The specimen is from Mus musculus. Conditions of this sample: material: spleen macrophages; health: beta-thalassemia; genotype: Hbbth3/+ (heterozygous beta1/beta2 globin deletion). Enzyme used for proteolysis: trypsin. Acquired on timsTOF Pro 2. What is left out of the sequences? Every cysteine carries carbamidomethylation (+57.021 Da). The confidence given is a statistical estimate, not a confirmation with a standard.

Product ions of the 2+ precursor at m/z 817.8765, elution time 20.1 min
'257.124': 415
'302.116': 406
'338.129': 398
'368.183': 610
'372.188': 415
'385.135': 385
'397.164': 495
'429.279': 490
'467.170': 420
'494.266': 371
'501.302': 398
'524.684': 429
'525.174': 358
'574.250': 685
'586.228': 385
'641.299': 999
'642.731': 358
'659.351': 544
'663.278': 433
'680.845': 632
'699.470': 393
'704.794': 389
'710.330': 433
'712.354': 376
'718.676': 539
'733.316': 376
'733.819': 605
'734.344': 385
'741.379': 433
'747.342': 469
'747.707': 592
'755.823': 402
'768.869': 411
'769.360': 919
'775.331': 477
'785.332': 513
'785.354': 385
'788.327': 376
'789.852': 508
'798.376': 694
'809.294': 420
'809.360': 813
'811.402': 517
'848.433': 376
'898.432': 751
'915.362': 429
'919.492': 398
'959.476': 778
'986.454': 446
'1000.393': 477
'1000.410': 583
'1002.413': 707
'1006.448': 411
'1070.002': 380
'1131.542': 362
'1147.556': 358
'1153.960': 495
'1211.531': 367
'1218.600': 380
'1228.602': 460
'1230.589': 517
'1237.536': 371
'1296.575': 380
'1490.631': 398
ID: M(ox)DAT(-h2o)ANDVPSPYEVK
P(correct): 0.20
Alternatives: M(ox)D(-h2o)ATANDVPSPYEVK, 0.15; other, 0.65
Positional isomers that this scan does not fully resolve.
Neutral mass: 1633.738 Da
Peak annotations for the first candidate: parent-NH3++ 809.360 | b10 1000.410 | y11 1218.600 | y10 1147.556